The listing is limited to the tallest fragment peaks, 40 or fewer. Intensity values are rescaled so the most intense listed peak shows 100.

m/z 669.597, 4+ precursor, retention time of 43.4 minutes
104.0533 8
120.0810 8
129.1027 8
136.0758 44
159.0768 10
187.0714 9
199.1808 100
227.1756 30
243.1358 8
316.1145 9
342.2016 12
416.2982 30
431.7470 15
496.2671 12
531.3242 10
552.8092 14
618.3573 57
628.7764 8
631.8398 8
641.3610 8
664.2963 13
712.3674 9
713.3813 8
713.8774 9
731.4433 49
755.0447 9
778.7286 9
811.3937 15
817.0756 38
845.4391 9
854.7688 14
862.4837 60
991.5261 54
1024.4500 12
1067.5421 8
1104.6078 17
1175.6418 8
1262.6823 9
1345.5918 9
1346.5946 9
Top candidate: LLDAETTNKTYYSALEMLSDLRK
Match probability: 99%
Mods: none
Molecular formula: C117H191N29O40S
Calculated monoisotopic mass: 2674.3524 Da
Intensity explained: 88%
Backbone bonds with an ion: 16 of 22
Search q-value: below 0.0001
From protein: Zinc-dependent metalloprotease (Celly_1656, F0RAS4)
Position in protein: 703-725
Precursor neutral mass: 2674.359 Da
Ions assigned:
| m/z | ion |
|---|---|
| 104.0533 | imm M |
| 129.1027 | y1-H2O |
| 136.0758 | imm Y |
| 159.0768 | SA internal |
| 187.0714 | DA internal |
| 199.1808 | a2 |
| 227.1756 | b2 |
| 243.1358 | LE internal |
| 316.1145 | DAE internal |
| 342.2016 | b3 |
| 416.2982 | y3 |
| 431.7470 | y7++ |
| 496.2671 | y8++ |
| 531.3242 | y4 |
| 552.8092 | y9++ |
| 618.3573 | y5 |
| 631.8398 | y11++ |
| 713.3813 | y12++ |
| 713.8774 | y12++ M+1 |
| 731.4433 | y6 |
| 755.0447 | y19+++ |
| 778.7286 | y20+++ |
| 817.0756 | y21+++ |
| 845.4391 | y14++ |
| 854.7688 | y22+++ |
| 862.4837 | y7 |
| 991.5261 | y8 |
| 1067.5421 | y18++ |
| 1104.6078 | y9 |
| 1175.6418 | y10 |
| 1262.6823 | y11 |

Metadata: The study covers Cellulophaga lytica and Pseudosulfitobacter pseudonitzschiae. Sample conditions: material: cells from agar colonies; medium: RMAR agar (1.2% agar). The protease here was trypsin. The instrument was Orbitrap Exploris 480, and the fragmentation method was HCD.